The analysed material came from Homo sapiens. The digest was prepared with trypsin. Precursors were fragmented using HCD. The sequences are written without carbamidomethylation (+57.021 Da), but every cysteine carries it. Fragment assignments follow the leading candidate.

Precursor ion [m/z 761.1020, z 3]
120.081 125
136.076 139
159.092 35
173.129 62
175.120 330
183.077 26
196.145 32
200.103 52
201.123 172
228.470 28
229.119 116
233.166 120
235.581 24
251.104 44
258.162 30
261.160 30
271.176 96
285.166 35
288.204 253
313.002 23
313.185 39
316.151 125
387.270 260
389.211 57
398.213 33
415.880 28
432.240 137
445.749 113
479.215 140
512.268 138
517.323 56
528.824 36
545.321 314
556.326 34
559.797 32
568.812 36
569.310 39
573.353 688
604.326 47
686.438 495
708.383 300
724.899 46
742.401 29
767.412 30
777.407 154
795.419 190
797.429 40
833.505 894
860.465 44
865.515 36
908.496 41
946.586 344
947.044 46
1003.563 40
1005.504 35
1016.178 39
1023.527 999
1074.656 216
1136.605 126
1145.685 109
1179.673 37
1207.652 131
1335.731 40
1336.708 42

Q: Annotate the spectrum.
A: 175.120: y1 +R | 288.204: y2 +L | 387.270: y3 +V | 573.353: y4 +W | 686.438: y5 +I | 833.505: y6 +F | 946.586: y7 +L | 1074.656: y8 +Q | 1145.685: y9 +A | 285.166: b2 +RQ | 432.240: b3 +F | 545.321: b4 +I | 708.383: b5 +Y | 795.419: b6 +S | 398.213: b6(2+) | 908.496: b7 +L | 1023.527: b8 +D | 512.268: b8(2+) | 1136.605: b9 +L | 568.812: b9(2+) | 1207.652: b10 +A | 604.326: b10(2+) | 724.899: b12(2+) +QL | 271.176: y2-NH3 | 556.326: y4-NH3 | 777.407: b6-H2O | 389.211: b6-H2O(2+) | 445.749: b7-H2O(2+) | 559.797: b9-H2O(2+) | 517.323: a4 | 173.129: int SL-CO | 200.103: int AQ | 201.123: int SL | 229.119: int LD | 233.166: int FI-CO | 251.104: int YS | 261.160: int FI | 316.151: int SLD | 479.215: int YSLD | 120.081: immonium F | 136.076: immonium Y | 159.092: immonium W | 569.310: b9(2+) iso1

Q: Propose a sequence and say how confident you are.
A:
1. RQFIYSLDLAQLFIWVLR (confidence 99%)

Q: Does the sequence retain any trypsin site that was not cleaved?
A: Missed cleavage count: 1; located after R1.

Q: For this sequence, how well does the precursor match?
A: Calculated m/z: 761.1000; error: +2.6 ppm.

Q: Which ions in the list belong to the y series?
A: y1, y2, y3, y4, y5, y6, y7, y8 and y9.

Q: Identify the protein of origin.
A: GDP-L-fucose synthase (GFUS, Q13630), residues 215 to 232.